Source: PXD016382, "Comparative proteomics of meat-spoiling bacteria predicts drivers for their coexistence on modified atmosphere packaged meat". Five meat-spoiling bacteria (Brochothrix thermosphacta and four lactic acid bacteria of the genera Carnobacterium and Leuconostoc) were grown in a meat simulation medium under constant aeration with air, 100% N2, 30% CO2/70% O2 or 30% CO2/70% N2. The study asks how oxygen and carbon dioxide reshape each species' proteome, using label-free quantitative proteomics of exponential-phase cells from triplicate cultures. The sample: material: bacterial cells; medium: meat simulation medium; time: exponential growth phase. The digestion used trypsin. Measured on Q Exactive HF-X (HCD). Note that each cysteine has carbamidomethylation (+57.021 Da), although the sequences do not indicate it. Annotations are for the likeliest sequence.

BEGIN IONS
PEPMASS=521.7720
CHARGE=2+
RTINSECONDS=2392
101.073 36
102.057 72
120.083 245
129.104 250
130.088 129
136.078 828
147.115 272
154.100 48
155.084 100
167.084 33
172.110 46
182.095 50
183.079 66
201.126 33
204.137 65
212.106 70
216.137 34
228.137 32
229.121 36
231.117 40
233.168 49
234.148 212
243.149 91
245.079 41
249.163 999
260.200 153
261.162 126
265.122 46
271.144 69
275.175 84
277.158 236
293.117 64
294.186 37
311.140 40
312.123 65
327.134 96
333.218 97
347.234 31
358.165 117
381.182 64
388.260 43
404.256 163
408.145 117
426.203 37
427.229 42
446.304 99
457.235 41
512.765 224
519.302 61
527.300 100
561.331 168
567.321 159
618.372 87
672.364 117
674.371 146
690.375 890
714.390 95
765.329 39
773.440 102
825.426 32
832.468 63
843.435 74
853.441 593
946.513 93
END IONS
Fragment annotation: y1 +K = 147.115; y2 +L = 260.200; y3 +S = 347.234; y4 +G = 404.256; y5 +Y = 567.321; y6 +F = 714.390; y7 +E = 843.435; y1-H2O = 129.104; y1-NH3 = 130.088; y7-H2O = 825.426; b2-H2O = 182.095; b2-NH3 = 183.079; b3-H2O = 311.140; b3-NH3 = 312.123; b7-H2O = 765.329; a1 = 101.073; a2 = 172.110; precursor-H2O++ = 512.765; imm. E = 102.057; imm. F = 120.083; imm. Y = 136.078
Sequences that fit:
1. QAEFYGSLK	firm
Modifications: none | Chemical formula: C48H71N11O15 | Calculated mass: 1041.5131 Da | Explained intensity: 35% | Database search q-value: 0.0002 | Neutral mass: 1041.529 Da
Probable co-eluting peptide: GGGVVFGPTPR (2+, m/z 522.29): b4 = 271.144; y5 = 527.300; y6 = 674.371; y7 = 773.440